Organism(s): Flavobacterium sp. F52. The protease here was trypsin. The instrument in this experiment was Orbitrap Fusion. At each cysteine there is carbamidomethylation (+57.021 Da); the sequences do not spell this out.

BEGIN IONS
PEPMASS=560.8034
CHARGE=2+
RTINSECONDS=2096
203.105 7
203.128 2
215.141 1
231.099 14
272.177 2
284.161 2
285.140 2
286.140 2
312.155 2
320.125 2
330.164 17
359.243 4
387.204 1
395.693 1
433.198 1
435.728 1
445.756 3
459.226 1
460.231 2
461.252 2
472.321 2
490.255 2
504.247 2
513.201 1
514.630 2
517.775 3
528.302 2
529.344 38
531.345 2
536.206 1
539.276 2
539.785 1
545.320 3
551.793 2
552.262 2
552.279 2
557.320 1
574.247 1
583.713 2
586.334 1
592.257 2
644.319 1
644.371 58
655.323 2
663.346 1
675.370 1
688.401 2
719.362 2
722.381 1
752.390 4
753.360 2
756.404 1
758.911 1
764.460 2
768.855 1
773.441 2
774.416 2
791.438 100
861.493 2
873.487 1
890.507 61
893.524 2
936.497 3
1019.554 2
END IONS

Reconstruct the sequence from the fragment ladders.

The precursor m/z of 560.8034 at charge 2+ translates to a neutral mass of 1119.592 Da.

Here is the y series, read from the C-terminus and starting from water plus a proton (19.018):
y ion 359.243: +340.225 = an open gap
y ion 472.321: +113.078 = L/I
y ion 529.344: +57.023 = G
y ion 644.371: +115.027 = D
y ion 791.438: +147.067 = F
y ion 890.507: +99.069 = V
y ion 1019.554: +129.047 = E
MH+ exceeds the last y ion by 101.05, corresponding to T

With a proton (1.007) as the starting point, the b ladder from the N-terminus reads:
b2 231.099: +230.092 = a gap (could be E + T, or M + V, in either order)
b3 330.164: +99.065 = V
b5 592.257: +262.093 = a gap (could be D + F, or M + M, in either order)

Putting the steps together: TEVFDGL{340.225}. This is not a full sequence. Each L may be isoleucine.

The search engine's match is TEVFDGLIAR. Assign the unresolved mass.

340.225 Da is IAR, whose residues add up to 340.222.
Calculated mass 1119.592 Da; observed 1119.592 Da.

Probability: 0.99
Peak annotations: a2 203.11 | b2 231.10 | internal-DGL 286.14 | b3-H2O 312.16 | internal-FDG 320.13 | b3 330.16 | y3 359.24 | y8^2 445.76 | b4-H2O 459.23 | y4 472.32 | y5 529.34 | p-H2O^2 551.79 | b5-H2O 574.25 | b5 592.26 | y6 644.37 | y7-H2O 773.44 | y7-NH3 774.42 | y7 791.44 | y8-NH3 873.49 | y8 890.51 | y9 1019.55